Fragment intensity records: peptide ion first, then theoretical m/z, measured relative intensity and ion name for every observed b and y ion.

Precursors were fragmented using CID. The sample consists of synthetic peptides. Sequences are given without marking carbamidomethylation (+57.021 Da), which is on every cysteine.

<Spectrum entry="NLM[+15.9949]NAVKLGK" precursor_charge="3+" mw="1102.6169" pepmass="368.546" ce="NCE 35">
<mz>147.113 159.113 204.134 223.160 228.134 272.694 308.213 317.218 365.235 375.170 394.210 438.752 445.313 450.752 489.213 495.294 544.382 560.250 615.419 659.318 729.462 787.413</mz>
<intensity>0.01 0.01 0.02 0.03 0.16 0.01 0.01 0.04 0.01 0.01 0.01 1.00 0.03 0.01 0.01 0.20 0.04 0.02 0.01 0.01 0.01 0.01</intensity>
<annotation>"y1" "y3++" "y2" "y4++" "b2" "y5++" "y6++" "y3" "y7++" "b3" "b7++" "y8++" "y4" "b8++" "b4" "y9++" "y5" "b5" "y6" "b6" "y7" "b7"</annotation>
</Spectrum>

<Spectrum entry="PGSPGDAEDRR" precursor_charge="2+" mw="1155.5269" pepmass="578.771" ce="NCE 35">
<mz>175.119 242.114 323.667 331.220 339.166 381.180 396.188 409.691 446.247 458.218 491.715 501.734 511.215 530.244 582.252 646.327 711.294 761.354 818.375 826.321 915.428 982.422 1002.460 1059.481</mz>
<intensity>0.17 0.09 0.04 0.82 0.08 0.02 0.04 0.04 0.10 0.33 0.03 0.19 0.71 0.12 0.01 0.54 0.09 0.01 0.02 1.00 0.02 0.12 0.01 0.01</intensity>
<annotation>"y1" "b3" "y5++" "y2" "b4" "y6++" "b5" "y7++" "y3" "y8++" "b10++" "y9++" "b6" "y10++" "b7" "y5" "b8" "y6" "y7" "b9" "y8" "b10" "y9" "y10"</annotation>
</Spectrum>

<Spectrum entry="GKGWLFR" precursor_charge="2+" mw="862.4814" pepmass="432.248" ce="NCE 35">
<mz>175.119 186.124 215.116 243.145 311.179 322.187 339.690 345.192 403.737 435.271 542.309 621.351 678.372 689.377 806.467</mz>
<intensity>0.05 0.23 0.01 0.02 0.01 0.08 0.01 0.01 0.06 0.04 0.03 0.19 1.00 0.03 0.01</intensity>
<annotation>"y1" "b2" "b4++" "b3" "y4++" "y2" "y5++" "b6++" "y6++" "y3" "b5" "y4" "y5" "b6" "y6"</annotation>
</Spectrum>

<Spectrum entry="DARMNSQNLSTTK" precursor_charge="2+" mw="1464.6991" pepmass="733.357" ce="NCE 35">
<mz>248.160 332.187 338.148 343.172 349.208 396.217 402.177 436.240 459.198 474.213 515.740 549.324 559.256 562.274 588.256 640.325 660.304 663.367 675.843 791.426 803.346 878.458 917.389 992.501 1030.474 1117.505 1123.541 1218.553 1319.601 1350.679</mz>
<intensity>0.03 0.01 0.01 0.03 0.04 0.01 0.01 0.11 0.02 0.01 0.04 0.04 0.01 0.01 0.04 0.04 0.02 0.04 1.00 0.02 0.06 0.04 0.11 0.04 0.21 0.12 0.04 0.08 0.08 0.01</intensity>
<annotation>"y2" "y6++" "b6++" "b3" "y3" "y7++" "b7++" "y4" "b8++" "b4" "b9++" "y5" "b10++" "y10++" "b5" "y11++" "b12++" "y6" "y12++" "y7" "b7" "y8" "b8" "y9" "b9" "b10" "y10" "b11" "b12" "y12"</annotation>
</Spectrum>

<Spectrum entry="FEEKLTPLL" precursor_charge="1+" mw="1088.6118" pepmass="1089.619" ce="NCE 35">
<mz>342.239 406.161 443.286 534.256 647.340 684.465 748.388 813.508 845.440 942.551 958.524</mz>
<intensity>0.01 0.04 0.02 0.07 0.21 0.03 1.00 0.13 0.03 0.01 0.24</intensity>
<annotation>"y3" "b3" "y4" "b4" "b5" "y6" "b6" "y7" "b7" "y8" "b8"</annotation>
</Spectrum>

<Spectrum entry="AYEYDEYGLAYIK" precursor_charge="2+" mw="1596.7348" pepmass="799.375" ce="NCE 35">
<mz>235.108 260.197 364.150 423.260 494.297 527.214 536.271 607.381 617.803 642.241 664.403 682.324 763.856 771.283 827.466 934.346 956.509 991.368 1071.536 1104.452 1175.489 1234.599 1338.552 1363.642 1451.637 1526.705</mz>
<intensity>0.09 0.11 0.15 0.46 0.52 0.11 0.01 0.12 0.01 0.15 0.76 0.26 0.06 1.00 0.51 0.30 0.34 0.10 0.64 0.44 0.47 0.74 0.19 0.42 0.24 0.01</intensity>
<annotation>"b2" "y2" "b3" "y3" "y4" "b4" "y9++" "y5" "y10++" "b5" "y6" "y11++" "y12++" "b6" "y7" "b7" "y8" "b8" "y9" "b9" "b10" "y10" "b11" "y11" "b12" "y12"</annotation>
</Spectrum>

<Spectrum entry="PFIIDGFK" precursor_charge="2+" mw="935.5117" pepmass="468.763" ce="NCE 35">
<mz>147.113 245.128 290.160 294.181 346.703 351.203 358.213 420.237 471.297 579.314 586.324 643.345 692.398 790.413 839.466</mz>
<intensity>0.02 0.47 0.01 0.02 0.01 0.27 0.25 0.02 0.01 0.42 0.11 0.01 1.00 0.04 0.26</intensity>
<annotation>"y1" "b2" "y5++" "y2" "y6++" "y3" "b3" "y7++" "b4" "y5" "b5" "b6" "y6" "b7" "y7"</annotation>
</Spectrum>

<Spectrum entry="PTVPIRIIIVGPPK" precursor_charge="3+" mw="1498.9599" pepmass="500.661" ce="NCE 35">
<mz>147.113 171.113 199.108 244.166 249.158 298.176 305.700 332.711 341.218 362.242 389.253 398.240 445.795 496.834 497.308 508.313 551.871 553.376 580.382 601.903 610.392 651.437 664.414 677.434 701.961 723.476 777.498 836.560 890.582 992.661 1003.666 1102.735 1159.756</mz>
<intensity>0.01 0.03 0.06 0.01 0.01 0.07 0.01 0.01 0.05 0.01 0.01 0.04 0.03 0.01 0.01 0.01 0.01 0.01 0.05 1.00 0.04 0.67 0.01 0.12 0.47 0.01 0.01 0.01 0.01 0.01 0.01 0.01 0.01</intensity>
<annotation>"y1" "y3++" "b2" "y2" "y5++" "b3" "y6++" "b6++" "y3" "y7++" "b7++" "y4" "b8++" "y9++" "y5" "b5" "b10++" "y10++" "b11++" "y11++" "y6" "y12++" "b6" "b13++" "y13++" "y7" "b7" "y8" "b8" "y9" "b9" "b10" "b11"</annotation>
</Spectrum>

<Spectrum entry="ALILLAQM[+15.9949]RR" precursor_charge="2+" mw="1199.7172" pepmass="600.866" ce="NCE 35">
<mz>175.119 185.128 298.213 331.220 339.179 411.297 452.263 478.255 524.381 565.347 595.418 677.351 723.476 790.435 870.512 903.519 1016.603 1026.613</mz>
<intensity>0.27 0.21 1.00 0.13 0.05 0.99 0.05 0.02 0.51 0.12 0.07 0.06 0.12 0.10 0.07 0.03 0.01 0.56</intensity>
<annotation>"y1" "b2" "b3" "y2" "y5++" "b4" "y7++" "y3" "b5" "y9++" "b6" "y5" "b7" "y6" "b8" "y7" "y8" "b9"</annotation>
</Spectrum>

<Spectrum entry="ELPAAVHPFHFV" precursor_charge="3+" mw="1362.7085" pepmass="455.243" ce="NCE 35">
<mz>243.134 265.155 323.671 340.187 359.698 392.200 402.214 408.224 411.224 441.735 477.253 482.261 512.772 550.288 561.298 581.329 617.840 623.822 646.335 783.394</mz>
<intensity>0.05 0.01 0.01 0.01 0.01 0.04 0.01 0.01 0.01 0.30 0.28 0.01 0.16 0.01 1.00 0.01 0.01 0.03 0.01 0.01</intensity>
<annotation>"b2" "y2" "y5++" "b3" "b7++" "y6++" "y3" "b8++" "b4" "y7++" "y8++" "b5" "y9++" "b10++" "y10++" "b6" "y11++" "b11++" "y5" "y6"</annotation>
</Spectrum>